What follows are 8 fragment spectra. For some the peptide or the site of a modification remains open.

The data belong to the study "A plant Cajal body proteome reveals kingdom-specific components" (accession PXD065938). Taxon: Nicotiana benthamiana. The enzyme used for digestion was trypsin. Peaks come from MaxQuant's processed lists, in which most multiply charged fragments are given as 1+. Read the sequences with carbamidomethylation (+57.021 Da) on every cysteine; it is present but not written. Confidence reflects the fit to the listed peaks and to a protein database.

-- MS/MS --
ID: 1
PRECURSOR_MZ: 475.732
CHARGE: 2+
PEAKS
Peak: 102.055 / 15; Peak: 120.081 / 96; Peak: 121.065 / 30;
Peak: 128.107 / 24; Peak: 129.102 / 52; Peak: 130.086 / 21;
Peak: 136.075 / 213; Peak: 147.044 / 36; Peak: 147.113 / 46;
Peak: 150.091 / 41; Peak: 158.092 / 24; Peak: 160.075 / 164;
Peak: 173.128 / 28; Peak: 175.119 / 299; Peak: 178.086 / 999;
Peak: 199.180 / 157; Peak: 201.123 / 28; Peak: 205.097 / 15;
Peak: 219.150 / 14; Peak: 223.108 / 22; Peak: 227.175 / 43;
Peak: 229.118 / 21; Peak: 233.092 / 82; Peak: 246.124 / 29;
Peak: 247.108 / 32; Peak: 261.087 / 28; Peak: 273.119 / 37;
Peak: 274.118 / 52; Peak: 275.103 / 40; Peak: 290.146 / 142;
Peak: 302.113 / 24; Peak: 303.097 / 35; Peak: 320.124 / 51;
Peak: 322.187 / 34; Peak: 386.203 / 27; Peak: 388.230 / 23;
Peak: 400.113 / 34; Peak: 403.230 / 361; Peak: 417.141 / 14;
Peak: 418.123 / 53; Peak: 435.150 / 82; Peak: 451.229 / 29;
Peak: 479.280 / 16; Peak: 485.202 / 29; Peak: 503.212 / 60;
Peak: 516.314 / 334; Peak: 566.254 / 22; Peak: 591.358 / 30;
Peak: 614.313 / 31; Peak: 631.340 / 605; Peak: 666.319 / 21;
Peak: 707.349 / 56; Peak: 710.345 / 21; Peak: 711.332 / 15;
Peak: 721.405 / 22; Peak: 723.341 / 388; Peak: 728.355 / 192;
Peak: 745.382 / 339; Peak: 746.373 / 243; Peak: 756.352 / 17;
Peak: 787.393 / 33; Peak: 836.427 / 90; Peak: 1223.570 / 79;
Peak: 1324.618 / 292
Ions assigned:
y1 175.119
y2 290.146
y3 403.230
y4 516.314
y5 631.340
y6 745.382
b2 320.124
b3 435.150
y1-NH3 158.092
y2-NH3 273.119
y3-NH3 386.203
y5-NH3 614.313
y6-NH3 728.355
b2-H2O 302.113
b2-NH3 303.097
b3-H2O 417.141
b3-NH3 418.123
a1 178.086
internal LL-CO 199.180
internal DL-CO 201.123
internal LL 227.175
internal DL 229.118
imm(Y) 136.075
Peptide call: [+42.0106]-YNDLLDR - more likely than not

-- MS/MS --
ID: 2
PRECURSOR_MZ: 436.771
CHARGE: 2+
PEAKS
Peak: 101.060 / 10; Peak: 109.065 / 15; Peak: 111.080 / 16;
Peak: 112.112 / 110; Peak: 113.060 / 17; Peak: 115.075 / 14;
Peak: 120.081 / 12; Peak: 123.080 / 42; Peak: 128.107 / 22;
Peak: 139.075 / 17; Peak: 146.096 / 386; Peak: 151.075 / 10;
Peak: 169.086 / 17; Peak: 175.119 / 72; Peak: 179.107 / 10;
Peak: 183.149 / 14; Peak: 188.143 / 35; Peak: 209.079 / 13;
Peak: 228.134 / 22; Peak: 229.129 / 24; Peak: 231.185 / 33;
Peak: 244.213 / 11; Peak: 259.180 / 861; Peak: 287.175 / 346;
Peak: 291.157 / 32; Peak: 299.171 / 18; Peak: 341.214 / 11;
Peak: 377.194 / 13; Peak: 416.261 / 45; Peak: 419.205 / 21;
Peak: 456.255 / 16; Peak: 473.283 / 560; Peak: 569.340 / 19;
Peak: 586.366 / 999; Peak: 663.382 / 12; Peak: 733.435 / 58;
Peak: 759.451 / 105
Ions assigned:
y1 175.119
y4 416.261
y5 473.283
y6 586.366
y7 733.435
b2 287.175
y2-NH3 229.129
y5-NH3 456.255
y6-NH3 569.340
a1 112.112
a2 259.180
internal IGG 228.134
internal GGLA 299.171
imm(F) 120.081
Peptide call: [+26.0157]-IFIGGLAR - highly likely

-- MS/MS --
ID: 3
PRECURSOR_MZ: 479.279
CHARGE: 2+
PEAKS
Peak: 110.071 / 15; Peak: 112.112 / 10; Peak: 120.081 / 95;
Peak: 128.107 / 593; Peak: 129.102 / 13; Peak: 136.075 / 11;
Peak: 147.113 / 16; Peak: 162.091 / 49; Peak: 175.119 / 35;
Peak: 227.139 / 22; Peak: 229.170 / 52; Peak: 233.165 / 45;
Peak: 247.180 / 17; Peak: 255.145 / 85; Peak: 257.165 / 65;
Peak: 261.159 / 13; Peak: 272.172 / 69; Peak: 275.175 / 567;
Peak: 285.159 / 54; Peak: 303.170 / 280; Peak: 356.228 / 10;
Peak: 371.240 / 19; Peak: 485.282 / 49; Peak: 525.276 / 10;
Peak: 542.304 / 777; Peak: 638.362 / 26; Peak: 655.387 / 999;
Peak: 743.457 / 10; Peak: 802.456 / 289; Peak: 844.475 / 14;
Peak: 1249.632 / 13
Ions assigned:
y1 175.119
y2 272.172
y3 371.240
y4 485.282
y5 542.304
y6 655.387
y7 802.456
b2 303.170
y2-NH3 255.145
y5-NH3 525.276
y6-NH3 638.362
b2-H2O 285.159
a1 128.107
a2 275.175
internal FI-CO 233.165
internal FI 261.159
imm(F) 120.081
Peptide call: [+42.0106]-LFIGNVPR - highly likely

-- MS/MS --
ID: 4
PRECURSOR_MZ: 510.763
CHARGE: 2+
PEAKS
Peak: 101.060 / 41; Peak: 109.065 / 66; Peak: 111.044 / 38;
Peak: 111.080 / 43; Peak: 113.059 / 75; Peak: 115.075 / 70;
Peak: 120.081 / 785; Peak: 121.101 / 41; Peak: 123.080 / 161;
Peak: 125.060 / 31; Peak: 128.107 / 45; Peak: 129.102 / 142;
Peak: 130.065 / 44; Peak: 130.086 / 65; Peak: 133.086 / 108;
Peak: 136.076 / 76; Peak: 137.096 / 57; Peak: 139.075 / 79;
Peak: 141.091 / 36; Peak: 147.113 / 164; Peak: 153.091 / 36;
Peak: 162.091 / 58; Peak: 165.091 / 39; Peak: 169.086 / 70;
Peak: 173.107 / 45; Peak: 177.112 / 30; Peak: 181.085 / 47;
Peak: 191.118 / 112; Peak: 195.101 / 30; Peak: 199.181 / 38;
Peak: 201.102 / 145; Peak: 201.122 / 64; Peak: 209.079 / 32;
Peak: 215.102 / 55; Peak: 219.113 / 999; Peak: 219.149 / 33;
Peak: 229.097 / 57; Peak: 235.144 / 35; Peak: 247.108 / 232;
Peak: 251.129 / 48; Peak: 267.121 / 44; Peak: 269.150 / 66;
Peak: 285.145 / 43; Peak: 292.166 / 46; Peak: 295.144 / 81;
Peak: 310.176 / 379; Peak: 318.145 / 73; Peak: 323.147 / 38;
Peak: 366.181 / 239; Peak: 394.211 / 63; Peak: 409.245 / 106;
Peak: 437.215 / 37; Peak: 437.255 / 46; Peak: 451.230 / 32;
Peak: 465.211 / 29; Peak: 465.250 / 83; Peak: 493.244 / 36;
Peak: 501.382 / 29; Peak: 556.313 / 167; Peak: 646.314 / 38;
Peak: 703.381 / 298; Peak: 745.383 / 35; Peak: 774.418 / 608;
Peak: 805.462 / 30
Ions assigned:
y1 147.113
y2 310.176
y3 409.245
y4 556.313
y5 703.381
y6 774.418
b2 247.108
b3 318.145
b4 465.211
y1-H2O 129.102
y1-NH3 130.086
y2-H2O 292.166
b2-H2O 229.097
a2 219.113
a4 437.215
internal FF 295.144
internal FAF 366.181
internal FFV 394.211
internal AFFV 465.250
imm(F) 120.081
imm(Y) 136.076
Peptide call: [+42.0106]-GFAFFVYK - highly likely

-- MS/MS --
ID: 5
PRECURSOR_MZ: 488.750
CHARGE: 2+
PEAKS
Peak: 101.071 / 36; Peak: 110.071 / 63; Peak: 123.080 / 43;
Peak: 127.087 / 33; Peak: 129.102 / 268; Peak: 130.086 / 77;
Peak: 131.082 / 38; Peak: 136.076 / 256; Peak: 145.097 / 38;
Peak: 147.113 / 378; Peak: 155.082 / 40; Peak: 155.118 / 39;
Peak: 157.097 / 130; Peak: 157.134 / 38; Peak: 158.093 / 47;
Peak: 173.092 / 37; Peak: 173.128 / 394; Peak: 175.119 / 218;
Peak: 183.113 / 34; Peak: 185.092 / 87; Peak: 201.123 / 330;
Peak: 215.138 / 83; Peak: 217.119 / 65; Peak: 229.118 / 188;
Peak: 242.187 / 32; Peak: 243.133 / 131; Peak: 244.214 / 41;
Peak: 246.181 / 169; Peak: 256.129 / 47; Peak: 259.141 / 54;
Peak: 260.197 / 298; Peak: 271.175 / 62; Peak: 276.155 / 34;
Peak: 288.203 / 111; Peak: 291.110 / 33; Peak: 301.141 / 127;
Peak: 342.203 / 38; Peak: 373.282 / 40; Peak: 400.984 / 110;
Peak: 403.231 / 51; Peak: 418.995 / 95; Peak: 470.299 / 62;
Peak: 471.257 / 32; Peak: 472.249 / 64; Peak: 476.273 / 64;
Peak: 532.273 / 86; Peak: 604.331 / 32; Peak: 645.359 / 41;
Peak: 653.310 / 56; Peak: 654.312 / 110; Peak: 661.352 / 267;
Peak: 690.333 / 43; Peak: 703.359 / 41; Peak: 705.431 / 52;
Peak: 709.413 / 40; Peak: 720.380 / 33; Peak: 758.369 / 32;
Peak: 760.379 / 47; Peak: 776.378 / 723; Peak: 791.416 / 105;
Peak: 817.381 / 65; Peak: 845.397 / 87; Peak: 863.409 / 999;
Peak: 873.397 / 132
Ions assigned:
y1 147.113
y2 260.197
y4 476.273
y5 604.331
y6 661.352
y7 776.378
y8 863.409
b2 201.123
y1-H2O 129.102
y1-NH3 130.086
y2-H2O 242.187
y7-H2O 758.369
y8-H2O 845.397
b2-H2O 183.113
a2 173.128
internal EL-CO 215.138
internal EL 243.133
imm(Q) 101.071
Peptide call: LSDGQSELK - almost certain

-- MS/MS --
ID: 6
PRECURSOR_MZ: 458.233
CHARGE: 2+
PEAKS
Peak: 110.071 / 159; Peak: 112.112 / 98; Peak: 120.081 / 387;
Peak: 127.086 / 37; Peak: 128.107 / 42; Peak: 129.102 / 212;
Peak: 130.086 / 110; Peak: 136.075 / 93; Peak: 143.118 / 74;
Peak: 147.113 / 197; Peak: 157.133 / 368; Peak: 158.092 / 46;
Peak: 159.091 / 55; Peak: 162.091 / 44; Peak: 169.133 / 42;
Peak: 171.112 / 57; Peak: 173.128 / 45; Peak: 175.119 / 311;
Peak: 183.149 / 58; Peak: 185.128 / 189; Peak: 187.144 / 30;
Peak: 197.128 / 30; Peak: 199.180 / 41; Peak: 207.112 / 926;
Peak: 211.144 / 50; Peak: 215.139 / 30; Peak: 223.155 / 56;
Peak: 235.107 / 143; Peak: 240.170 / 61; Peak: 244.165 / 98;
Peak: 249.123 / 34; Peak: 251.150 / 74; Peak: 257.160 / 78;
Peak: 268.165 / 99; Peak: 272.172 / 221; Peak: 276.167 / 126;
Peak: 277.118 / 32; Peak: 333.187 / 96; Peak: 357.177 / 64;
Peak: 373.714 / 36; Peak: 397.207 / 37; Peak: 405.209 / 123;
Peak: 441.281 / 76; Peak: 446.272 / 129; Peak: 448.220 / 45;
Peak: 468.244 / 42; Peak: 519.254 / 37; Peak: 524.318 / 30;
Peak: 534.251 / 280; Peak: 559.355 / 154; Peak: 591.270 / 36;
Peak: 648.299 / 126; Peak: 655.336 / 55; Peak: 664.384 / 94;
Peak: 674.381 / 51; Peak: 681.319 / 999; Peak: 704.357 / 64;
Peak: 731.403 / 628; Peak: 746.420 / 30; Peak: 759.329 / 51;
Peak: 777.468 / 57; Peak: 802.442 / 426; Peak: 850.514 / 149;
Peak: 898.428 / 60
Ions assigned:
y1 147.113
y3 448.220
y4 519.254
y5 648.299
b2 268.165
b3 397.207
b4 468.244
y1-H2O 129.102
y1-NH3 130.086
y6-NH3 759.329
a1 112.112
a2 240.170
imm(W) 159.091
Peptide call: [+26.0157]-IQEAWDK - about even

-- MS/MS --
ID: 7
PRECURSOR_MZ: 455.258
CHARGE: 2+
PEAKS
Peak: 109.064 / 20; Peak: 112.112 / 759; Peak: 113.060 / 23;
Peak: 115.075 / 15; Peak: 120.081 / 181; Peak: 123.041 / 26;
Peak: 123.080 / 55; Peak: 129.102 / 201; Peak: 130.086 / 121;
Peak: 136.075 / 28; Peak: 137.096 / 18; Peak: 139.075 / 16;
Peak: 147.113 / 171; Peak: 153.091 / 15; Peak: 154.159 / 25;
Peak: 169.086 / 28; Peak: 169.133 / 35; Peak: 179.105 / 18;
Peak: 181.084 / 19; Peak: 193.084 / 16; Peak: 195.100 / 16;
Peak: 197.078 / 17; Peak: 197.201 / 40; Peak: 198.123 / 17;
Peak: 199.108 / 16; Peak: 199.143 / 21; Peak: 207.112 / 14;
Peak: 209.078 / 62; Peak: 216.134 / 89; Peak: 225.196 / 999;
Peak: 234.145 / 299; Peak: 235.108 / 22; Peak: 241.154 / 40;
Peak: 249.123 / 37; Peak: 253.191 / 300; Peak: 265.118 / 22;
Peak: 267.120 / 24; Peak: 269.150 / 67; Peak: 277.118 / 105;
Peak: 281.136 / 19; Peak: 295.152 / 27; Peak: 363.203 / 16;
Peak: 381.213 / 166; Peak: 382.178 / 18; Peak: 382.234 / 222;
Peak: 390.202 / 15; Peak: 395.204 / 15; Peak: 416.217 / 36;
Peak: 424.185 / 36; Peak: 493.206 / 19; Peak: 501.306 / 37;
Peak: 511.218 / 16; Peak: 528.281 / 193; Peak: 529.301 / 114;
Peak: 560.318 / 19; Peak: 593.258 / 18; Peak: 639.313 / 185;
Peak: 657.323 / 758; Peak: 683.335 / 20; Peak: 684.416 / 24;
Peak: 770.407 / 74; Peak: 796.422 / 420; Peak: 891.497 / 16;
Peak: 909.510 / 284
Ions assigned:
y1 147.113
y2 234.145
y3 381.213
y4 528.281
y5 657.323
y6 770.407
b2 253.191
b3 382.234
b4 529.301
y1-H2O 129.102
y1-NH3 130.086
y2-H2O 216.134
y3-H2O 363.203
y5-H2O 639.313
a1 112.112
a2 225.196
a4 501.306
precursor 909.510
internal FS-CO 207.112
internal FS 235.108
internal EF-CO 249.123
internal EF 277.118
internal FFS 382.178
internal LEF 390.202
internal EFF 424.185
internal EFFS 511.218
imm(F) 120.081
Peptide call: [+26.0157]-LLEFFSK - highly likely

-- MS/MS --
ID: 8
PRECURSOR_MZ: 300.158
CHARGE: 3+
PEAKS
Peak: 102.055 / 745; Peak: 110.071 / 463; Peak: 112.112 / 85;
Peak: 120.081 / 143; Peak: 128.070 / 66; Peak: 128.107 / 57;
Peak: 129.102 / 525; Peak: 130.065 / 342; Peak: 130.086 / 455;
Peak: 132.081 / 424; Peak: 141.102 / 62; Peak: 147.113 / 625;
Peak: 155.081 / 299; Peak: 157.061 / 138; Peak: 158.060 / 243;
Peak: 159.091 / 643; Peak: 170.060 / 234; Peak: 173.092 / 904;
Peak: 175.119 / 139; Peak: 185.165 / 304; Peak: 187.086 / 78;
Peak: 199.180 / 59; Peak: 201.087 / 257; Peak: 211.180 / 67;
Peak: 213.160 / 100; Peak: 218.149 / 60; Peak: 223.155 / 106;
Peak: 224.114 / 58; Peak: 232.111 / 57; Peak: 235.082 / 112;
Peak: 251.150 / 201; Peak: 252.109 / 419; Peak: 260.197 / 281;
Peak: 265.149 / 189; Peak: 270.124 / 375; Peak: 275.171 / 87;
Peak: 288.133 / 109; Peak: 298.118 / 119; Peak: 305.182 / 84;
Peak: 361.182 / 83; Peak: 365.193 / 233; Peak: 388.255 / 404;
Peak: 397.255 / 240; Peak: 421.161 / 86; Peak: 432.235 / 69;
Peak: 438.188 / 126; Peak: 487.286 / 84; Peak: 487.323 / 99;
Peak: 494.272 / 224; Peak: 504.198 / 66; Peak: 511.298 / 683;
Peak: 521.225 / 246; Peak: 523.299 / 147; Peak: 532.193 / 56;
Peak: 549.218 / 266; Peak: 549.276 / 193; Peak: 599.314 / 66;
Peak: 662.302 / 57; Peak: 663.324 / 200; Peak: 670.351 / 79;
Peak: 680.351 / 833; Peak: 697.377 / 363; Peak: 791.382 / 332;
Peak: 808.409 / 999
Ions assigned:
y1 147.113
y2 260.197
y3 397.255
y4 511.298
y5 697.377
b2 201.087
y1-H2O 129.102
y1-NH3 130.086
y4-NH3 494.272
y5-NH3 680.351
y6-H2O 808.409
a2 173.092
internal HI-CO 223.155
internal NH-CO 224.114
internal HI 251.150
internal NH 252.109
internal NHI 365.193
internal WNH 438.188
imm(E) 102.055
imm(H) 110.071
imm(W) 159.091
Peptide call: AEWNHIK with an M+1 precursor - almost certain